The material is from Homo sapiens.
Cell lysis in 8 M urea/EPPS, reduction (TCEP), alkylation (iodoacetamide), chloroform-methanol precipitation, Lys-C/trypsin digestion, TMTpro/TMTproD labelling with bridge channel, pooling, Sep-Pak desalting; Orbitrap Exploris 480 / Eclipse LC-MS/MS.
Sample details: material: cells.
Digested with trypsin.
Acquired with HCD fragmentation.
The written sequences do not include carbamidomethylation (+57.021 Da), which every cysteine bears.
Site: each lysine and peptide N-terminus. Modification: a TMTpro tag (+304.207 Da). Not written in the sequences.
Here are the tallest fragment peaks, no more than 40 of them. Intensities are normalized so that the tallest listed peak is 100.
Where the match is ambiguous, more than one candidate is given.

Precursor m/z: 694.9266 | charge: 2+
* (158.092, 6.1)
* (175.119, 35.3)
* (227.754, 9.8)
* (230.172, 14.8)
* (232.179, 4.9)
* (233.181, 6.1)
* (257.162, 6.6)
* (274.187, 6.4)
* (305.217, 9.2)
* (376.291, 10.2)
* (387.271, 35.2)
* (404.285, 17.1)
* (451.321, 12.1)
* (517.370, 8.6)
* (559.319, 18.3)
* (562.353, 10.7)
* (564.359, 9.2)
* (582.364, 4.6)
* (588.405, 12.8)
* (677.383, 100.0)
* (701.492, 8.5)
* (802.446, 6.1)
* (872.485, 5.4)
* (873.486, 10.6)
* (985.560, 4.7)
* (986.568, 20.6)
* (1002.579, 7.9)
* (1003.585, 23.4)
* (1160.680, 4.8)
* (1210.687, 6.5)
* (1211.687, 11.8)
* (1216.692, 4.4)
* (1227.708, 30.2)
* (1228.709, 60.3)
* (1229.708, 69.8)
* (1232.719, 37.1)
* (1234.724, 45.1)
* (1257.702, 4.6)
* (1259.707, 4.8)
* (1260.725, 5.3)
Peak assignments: y(1) = 175.119 | y(2) = 274.187 | y(3) = 387.271 | y(5) = 559.319 | y(8) = 872.485 | y(9) = 985.560 | b(1) = 404.285 | b(2) = 517.370 | b(3) = 588.405 | b(4) = 701.492 | b(7) = 1002.579 | y(1)-NH3 = 158.092 | y(2)-NH3 = 257.162 | a(1) = 376.291 | intact tag = 305.217
Sequences that fit: {"VIALEGDIVR": "secure"}
PTMs: only the fixed ones | Calculated monoisotopic mass: 1387.8360 Da | Mass error: +1.9 ppm | Explained intensity: 27% | Protein match: Mitochondrial inner membrane protease subunit 2 (IMMP2L, Q96T52) | Location: 93-102 | Species: Homo sapiens | Neutral mass: 1387.839 Da